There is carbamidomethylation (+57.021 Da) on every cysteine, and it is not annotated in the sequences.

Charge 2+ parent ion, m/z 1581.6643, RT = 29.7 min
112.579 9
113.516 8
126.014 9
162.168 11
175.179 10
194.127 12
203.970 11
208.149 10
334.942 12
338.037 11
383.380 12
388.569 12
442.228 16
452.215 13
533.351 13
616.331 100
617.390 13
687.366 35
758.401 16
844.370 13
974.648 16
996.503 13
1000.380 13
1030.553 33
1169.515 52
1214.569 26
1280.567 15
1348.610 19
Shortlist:
1. VDSTEM(+15.99)TDSM(+15.99)QNDSLQGDSTTEAAPADSVK, probability 60%
2. another sequence or form, probability 40%
Precursor neutral mass: 3161.314 Da
Fragment annotation: 616.331 y6; 687.366 y7; 1348.610 y14; 758.401 y8

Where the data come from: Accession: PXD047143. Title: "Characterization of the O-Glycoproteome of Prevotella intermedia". The sample was obtained from Prevotella intermedia ATCC 25611 = DSM 20706. Sample conditions: strain: ATCC 25611. Cleaved with trypsin. The instrument used was Orbitrap Fusion Lumos.